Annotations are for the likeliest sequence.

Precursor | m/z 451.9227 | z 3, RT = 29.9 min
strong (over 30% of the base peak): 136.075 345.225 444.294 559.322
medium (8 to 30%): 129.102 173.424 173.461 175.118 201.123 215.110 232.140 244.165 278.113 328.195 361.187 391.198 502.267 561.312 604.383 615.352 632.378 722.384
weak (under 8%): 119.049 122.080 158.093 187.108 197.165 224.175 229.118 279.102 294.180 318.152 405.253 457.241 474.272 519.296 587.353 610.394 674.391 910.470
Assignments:
ion	m/z
y1	175.118
y2	232.140
y3	345.225
y4	444.294
y5	559.322
y6	722.384
b3	405.253
b4	519.296
b5	632.378
b7	910.470
y1-NH3	158.093
y3-NH3	328.195
b2-H2O	224.175
b4-NH3	502.267
b5-NH3	615.352
a5	604.383
int. YN	278.113
int. IYN	391.198
imm Y	136.075
Best candidate: KIYNIYDVIGR [very high]
PTMs: none; Theoretical neutral mass: 1352.7452 Da; Precursor mass error: +0.8 ppm; Matched intensity: 69%; Cleavages seen: 8 of 10; Residues whose order the peaks leave open: K1-Y3

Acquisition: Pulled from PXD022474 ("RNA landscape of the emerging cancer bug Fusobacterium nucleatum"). The sample was prepared from Fusobacterium nucleatum subsp. nucleatum ATCC 23726. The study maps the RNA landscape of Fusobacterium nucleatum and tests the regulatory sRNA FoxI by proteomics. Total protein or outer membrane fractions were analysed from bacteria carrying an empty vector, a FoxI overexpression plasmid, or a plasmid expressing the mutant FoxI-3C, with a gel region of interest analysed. Sample conditions: strain: ATCC 23726. Peptides were generated by digestion with trypsin. How were the spectra acquired? On Orbitrap Fusion, using HCD.